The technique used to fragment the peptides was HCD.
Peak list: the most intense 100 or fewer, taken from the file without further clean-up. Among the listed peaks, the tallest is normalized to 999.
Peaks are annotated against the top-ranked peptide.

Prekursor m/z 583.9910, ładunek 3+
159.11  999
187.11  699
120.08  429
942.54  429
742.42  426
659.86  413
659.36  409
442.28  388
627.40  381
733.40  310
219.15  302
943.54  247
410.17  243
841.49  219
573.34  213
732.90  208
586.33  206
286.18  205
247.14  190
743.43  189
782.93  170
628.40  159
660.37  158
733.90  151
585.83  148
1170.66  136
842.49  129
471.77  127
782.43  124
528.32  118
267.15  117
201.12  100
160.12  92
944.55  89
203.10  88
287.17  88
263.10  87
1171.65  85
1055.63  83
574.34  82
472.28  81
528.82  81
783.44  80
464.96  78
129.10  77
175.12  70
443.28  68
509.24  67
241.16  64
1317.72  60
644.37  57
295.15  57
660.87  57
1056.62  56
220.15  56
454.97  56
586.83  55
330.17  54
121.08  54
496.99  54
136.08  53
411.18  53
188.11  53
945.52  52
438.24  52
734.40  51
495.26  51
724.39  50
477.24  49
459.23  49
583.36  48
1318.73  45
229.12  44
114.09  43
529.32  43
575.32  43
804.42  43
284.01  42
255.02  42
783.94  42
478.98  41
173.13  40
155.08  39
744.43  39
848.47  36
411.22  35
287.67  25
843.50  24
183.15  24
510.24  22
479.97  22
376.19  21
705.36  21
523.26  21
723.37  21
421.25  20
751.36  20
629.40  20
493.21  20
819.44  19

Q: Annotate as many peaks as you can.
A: 120.08 (imm F), 121.08 (imm F+i), 159.11 (a2), 160.12 (a2+i), 173.13 (int TV-CO), 175.12 (y1), 187.11 (b2), 188.11 (b2+i), 201.12 (int TV), 219.15 (int VF-CO), 220.15 (int VF-CO+i), 229.12 (int DI), 247.14 (int VF), 263.10 (int FD), 267.15 (int FF-CO), 286.18 (b3), 295.15 (int FF), 330.17 (int DIT), 376.19 (int FDI), 410.17 (int FFD), 411.18 (int FFD+i), 421.25 (y8(2+)), 442.28 (y4), 443.28 (y4+i), 471.77 (y9(2+)), 472.28 (y9(2+)+i), 477.24 (int FDIT), 509.24 (int VFFD), 510.24 (int VFFD+i), 523.26 (int FFDI), 528.32 (y10(2+)), 528.82 (y10(2+)+i), 529.32 (y10(2+)+2i), 585.83 (y11(2+)), 586.33 (y11(2+)+i), 586.83 (y11(2+)+2i), 627.40 (y6), 628.40 (y6+i), 659.36 (y12(2+)), 659.86 (y12(2+)+i), 660.37 (y12(2+)+2i), 660.87 (y12(2+)+3i), 732.90 (y13(2+)), 733.40 (y13(2+)+i), 733.90 (y13(2+)+2i), 734.40 (y13(2+)+3i), 742.42 (y7), 743.43 (y7+i), 744.43 (y7+2i), 782.43 (y14(2+)), 782.93 (y14(2+)+i), 783.44 (y14(2+)+2i), 783.94 (y14(2+)+3i), 841.49 (y8), 842.49 (y8+i), 843.50 (y8+2i), 942.54 (y9), 943.54 (y9+i), 944.55 (y9+2i), 1055.63 (y10), 1170.66 (y11), 1317.72 (y12)

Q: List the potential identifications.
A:
#1 SVVFFDITVDGKPLGR (99%)

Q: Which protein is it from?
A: Peptidyl-prolyl cis-trans isomerase A-like 4H (PPIAL4H, A0A075B767), residues 4 to 19 (shared; other genes: 2).